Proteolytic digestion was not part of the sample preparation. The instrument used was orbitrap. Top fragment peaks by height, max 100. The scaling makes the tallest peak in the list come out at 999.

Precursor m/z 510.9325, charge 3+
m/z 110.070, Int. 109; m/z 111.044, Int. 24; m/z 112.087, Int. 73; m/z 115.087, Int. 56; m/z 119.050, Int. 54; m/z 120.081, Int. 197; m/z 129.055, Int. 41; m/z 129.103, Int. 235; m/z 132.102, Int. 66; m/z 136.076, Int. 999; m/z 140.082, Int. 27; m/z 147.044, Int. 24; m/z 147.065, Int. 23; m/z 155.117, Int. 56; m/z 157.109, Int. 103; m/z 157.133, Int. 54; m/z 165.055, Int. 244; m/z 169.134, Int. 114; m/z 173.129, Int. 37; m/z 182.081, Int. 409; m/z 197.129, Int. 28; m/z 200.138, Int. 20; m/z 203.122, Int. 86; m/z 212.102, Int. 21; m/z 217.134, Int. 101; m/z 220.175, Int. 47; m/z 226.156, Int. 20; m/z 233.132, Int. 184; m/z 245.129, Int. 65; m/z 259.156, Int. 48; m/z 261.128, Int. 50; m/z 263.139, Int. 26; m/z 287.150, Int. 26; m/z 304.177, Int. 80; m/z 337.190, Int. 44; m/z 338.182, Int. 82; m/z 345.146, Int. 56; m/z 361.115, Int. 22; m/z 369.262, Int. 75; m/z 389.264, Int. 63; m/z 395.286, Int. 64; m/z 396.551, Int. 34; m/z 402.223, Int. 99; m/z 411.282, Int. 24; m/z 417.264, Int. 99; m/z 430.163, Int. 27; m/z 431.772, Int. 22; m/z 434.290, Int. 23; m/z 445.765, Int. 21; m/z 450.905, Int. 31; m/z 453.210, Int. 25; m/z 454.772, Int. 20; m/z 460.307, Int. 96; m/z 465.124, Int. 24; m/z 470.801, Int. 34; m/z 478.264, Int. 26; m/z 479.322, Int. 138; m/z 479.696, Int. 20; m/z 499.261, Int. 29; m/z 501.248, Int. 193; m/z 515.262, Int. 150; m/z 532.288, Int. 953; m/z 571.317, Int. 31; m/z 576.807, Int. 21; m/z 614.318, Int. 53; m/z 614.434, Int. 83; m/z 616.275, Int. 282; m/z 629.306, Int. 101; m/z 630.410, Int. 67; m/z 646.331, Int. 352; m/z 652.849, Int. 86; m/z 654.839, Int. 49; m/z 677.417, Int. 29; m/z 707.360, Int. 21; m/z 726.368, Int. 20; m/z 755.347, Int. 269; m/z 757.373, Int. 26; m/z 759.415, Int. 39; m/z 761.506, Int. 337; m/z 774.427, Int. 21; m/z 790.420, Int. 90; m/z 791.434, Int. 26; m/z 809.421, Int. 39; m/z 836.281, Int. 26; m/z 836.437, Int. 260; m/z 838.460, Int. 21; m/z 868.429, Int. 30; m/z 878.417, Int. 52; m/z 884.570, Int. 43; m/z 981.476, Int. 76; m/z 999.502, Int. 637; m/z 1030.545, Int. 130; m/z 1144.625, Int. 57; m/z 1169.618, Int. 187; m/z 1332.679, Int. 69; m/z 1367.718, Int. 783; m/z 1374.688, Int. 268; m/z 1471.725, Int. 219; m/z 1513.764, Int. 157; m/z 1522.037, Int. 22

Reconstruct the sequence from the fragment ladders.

The 3+ precursor ion, m/z 510.9325, has neutral mass 1529.776 Da.

The y series is read from the C-terminus and starts from water plus a proton (19.018):
y1 182.081: +163.063 = Y
y2 345.146: +163.065 = Y
y3 501.248: +156.102 = R
y4 616.275: +115.027 = D
y ion 999.502: +383.227 = an unread stretch
y ion 1374.688: +375.186 = an unread stretch
How far from the last y ion to MH+? 156.09 = R

Stepping through the b ions from the N-terminus, beginning from a proton (1.007):
b2 304.177: +303.170 = perhaps F + R (order unknown)
b3 417.264: +113.087 = L/I
b4 532.288: +115.024 = D
b5 646.331: +114.043 = N
b6 759.415: +113.084 = L/I
b8 1030.545: +271.130 = perhaps D + R (order unknown)
(MH+ - H2O) less the final b ion: 482.23 = an unread stretch

The complement of y 1374.688 lies 147.07 from b 304.177: F
The complement of y 616.275 lies 156.10 from b 759.415: R

The peptide matched here is RFIDNLRDRYY; its mass is calculated as 1529.774 Da. Caveat: nothing in these steps tells L from I.

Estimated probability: 0.99
Marked peaks:
mz,ion
112.087,immonium R-NH3
120.081,immonium F
136.076,immonium Y
182.081,y1
287.150,b2-NH3
304.177,b2
345.146,y2
389.264,a3
417.264,b3
499.261,int DNLR
501.248,y3
515.262,b4-NH3
532.288,b4
614.318,y9++
616.275,y4
629.306,b5-NH3
646.331,b5
755.347,y5-NH3
759.415,b6
868.429,y6-NH3
999.502,y7
1030.545,b8
1169.618,b9-NH3
1332.679,b10-NH3
1374.688,y10